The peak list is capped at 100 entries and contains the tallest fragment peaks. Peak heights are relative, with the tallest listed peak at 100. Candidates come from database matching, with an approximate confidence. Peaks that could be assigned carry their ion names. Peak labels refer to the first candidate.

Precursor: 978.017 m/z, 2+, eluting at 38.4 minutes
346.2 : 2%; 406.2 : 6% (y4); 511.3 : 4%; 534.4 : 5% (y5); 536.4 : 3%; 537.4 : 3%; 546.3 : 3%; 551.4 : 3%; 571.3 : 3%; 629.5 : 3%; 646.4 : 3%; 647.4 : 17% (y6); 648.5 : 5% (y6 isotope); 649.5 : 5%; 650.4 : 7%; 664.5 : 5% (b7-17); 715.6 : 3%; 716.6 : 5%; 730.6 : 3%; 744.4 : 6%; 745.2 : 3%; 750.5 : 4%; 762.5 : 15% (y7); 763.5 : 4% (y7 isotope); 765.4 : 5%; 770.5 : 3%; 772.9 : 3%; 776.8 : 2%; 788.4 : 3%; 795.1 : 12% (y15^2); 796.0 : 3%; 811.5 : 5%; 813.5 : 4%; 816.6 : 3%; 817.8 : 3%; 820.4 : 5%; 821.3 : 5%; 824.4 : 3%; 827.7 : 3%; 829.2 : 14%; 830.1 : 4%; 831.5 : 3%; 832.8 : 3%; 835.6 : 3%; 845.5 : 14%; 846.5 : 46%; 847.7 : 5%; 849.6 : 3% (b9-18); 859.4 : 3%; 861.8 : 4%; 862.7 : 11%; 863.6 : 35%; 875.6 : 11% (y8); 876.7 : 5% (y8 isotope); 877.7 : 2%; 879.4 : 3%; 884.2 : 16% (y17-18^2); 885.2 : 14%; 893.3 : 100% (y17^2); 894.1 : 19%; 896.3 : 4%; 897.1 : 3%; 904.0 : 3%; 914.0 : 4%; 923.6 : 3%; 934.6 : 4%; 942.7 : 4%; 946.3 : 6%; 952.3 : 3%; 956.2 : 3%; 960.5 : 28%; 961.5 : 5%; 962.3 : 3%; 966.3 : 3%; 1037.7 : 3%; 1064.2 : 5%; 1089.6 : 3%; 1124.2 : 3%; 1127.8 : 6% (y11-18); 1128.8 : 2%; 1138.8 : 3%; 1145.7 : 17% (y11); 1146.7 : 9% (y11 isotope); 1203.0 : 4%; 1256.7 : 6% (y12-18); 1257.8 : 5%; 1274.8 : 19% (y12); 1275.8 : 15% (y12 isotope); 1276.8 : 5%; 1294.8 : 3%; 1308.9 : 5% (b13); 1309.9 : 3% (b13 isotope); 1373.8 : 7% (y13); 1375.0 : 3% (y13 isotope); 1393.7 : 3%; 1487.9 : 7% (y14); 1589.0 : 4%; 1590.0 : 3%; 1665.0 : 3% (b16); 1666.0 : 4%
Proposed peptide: GLPVTNVEGNVIDLKDGSK
Confidence: secure
PTMs: none
Theoretical neutral mass: 1954.0371 Da
Cleavages seen: 12 of 18
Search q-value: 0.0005
From protein: NADH dehydrogenase-like protein YjlD (yjlD, P80861)
Taxon: Bacillus subtilis
Observed mass: 1954.019 Da
Cleavage: one end was not made by the enzyme
Order not fixed by the main ion series: G1-L2, P3-V4, G9-V11, G17-K19

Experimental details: Species: Bacillus subtilis subsp. subtilis str. 168. Recorded for this sample: strain: 168 trp+; material: cells (intracellular proteins); extract: Arg-C digest; method: LTQ Orbitrap Elite, CID. Frag. method: CID. Fragments were measured at unit resolution, so match them within 0.5 m/z.